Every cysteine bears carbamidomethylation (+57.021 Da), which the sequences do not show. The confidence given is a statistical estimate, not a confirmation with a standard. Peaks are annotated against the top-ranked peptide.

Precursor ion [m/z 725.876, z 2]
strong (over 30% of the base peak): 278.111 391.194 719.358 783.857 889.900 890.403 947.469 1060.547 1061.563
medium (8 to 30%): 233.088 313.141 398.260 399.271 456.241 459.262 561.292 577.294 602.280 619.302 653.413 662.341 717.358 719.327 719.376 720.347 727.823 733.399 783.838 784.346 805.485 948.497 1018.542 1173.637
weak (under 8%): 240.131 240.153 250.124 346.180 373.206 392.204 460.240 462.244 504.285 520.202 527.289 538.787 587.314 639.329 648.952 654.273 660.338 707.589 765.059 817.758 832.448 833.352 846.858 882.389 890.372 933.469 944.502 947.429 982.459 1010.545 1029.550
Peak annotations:
561.292 → y5
662.341 → y6 +T
719.358 → y7 +G
832.448 → y8 +I
947.469 → y9 +D
1060.547 → y10 +I
1173.637 → y11 +I
587.314 → y11²⁺
278.111 → b2 +YN
391.194 → b3 +I
504.285 → b4 +I
619.302 → b5 +D
602.280 → b5-NH3
250.124 → a2
717.358 → p-NH3²⁺
Sequence: YNIIDIGTAEVDK, probability 0.99
Mods: none; Formula: C64H103N15O23; Calculated monoisotopic mass: 1449.7351 Da; Explained intensity: 47%; From protein: DUF11 domain-containing protein (NEF87_004105, A0ABY6HWE5); Residues whose order the peaks leave open: Y1-N2, A9-K13

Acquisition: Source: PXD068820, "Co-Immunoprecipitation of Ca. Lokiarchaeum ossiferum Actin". Sample: Candidatus Lokiarchaeum ossiferum. Sample details: material: formaldehyde-crosslinked cell lysate; treatment: IgG beads (control); extract: immunoprecipitation, on-bead digest. Proteolysis: trypsin. Which instrument? timsTOF HT.